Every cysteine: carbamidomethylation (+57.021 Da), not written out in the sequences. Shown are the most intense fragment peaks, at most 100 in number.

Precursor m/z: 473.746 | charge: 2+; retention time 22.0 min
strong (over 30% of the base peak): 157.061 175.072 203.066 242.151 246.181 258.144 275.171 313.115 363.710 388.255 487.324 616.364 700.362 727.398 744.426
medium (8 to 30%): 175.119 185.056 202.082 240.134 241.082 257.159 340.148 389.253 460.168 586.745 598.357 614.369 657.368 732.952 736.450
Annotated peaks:
a2 175.07
b2-H2O 185.06
b2 203.07
int LQ 242.15
y2-H2O 257.16
y2-NH3 258.14
y2 275.17
b3-H2O 313.12
y6-H2O^2+ 363.71
y3 388.26
b4 460.17
y4 487.32
y5-H2O 598.36
y5 616.36
y6-NH3 727.40
y6 744.43
Proposed sequence: DSQEVLQK
Probability correct: 99%
Theoretical neutral mass: 945.4767 Da
Explained intensity: 68%
Backbone bonds with an ion: 5 of 7
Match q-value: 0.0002
Protein match: Pyrroline-5-carboxylate reductase (proC, O66553)
Organism: Aquifex aeolicus
Order not fixed by the main ion series: D1-S2, Q7-K8

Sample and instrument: The specimen is from Aquifex aeolicus. Conditions of this sample: strain: VF5; material: cells; medium: SME mineral medium with H2/CO2 and thiosulfate; time: late exponential phase; extract: soluble fraction. The digest was prepared with trypsin. The instrument in this experiment was Q Exactive; ions were fragmented by HCD.